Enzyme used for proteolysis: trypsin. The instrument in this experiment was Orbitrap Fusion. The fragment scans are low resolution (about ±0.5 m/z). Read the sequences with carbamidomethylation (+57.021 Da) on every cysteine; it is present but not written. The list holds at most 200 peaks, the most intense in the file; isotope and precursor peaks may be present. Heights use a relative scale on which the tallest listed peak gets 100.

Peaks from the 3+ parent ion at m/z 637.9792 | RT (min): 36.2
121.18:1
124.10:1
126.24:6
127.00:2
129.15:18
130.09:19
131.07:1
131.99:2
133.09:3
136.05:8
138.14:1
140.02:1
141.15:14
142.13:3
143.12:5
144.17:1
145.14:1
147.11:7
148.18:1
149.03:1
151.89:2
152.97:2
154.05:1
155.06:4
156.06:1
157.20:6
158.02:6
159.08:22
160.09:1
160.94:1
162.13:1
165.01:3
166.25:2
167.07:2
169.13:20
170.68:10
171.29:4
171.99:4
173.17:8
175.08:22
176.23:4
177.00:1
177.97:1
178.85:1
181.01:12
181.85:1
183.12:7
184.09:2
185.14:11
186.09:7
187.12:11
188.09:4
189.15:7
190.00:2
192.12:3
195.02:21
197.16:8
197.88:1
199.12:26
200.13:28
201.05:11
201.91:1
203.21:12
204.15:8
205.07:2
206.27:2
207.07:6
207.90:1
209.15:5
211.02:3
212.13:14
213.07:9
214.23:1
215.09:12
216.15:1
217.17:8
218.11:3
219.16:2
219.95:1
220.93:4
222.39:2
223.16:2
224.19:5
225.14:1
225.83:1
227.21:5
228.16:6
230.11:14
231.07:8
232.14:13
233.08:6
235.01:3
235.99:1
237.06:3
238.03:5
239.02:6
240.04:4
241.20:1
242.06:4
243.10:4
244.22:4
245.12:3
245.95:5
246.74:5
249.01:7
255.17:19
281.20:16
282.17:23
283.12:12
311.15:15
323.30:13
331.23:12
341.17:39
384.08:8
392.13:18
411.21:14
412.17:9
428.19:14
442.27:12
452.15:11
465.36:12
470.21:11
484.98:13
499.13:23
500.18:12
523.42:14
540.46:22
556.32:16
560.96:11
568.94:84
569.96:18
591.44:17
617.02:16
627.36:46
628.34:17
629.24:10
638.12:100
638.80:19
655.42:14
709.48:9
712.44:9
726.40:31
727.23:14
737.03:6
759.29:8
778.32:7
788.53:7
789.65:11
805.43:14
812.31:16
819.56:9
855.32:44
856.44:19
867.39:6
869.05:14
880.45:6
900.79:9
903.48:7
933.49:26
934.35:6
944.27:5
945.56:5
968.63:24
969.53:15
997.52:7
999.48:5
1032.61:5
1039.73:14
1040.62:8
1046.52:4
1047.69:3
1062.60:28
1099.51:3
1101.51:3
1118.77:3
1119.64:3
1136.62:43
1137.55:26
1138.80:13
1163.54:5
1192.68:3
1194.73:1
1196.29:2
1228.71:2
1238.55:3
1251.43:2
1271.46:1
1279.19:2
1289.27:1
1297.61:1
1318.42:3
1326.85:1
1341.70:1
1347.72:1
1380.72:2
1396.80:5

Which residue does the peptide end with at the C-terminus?
Lysine, K.

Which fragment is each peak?
y1 147.11
y2 204.15
y3 341.17
y6 627.36
y7 726.40
y9 968.63
y9^2 484.98
y11 1136.62
y11^2 568.94
b2 217.17
y1-H2O 129.15
y1-NH3 130.09
y2-NH3 187.12
y11-NH3 1119.64
b2-H2O 199.12
b8-NH3 759.29
a2 189.15
y8 or b17^2 855.32
y6 M+1 628.34
y7 M+1 727.23
y9 M+1 969.53
y11 M+1 1137.55

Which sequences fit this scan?
- ESTQAAGMPAIEVSAQHGK (0.99)

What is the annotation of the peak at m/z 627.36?
Assignment for m/z 627.36: y6, i.e. the last 6 residues (SAQHGK), charge 1+.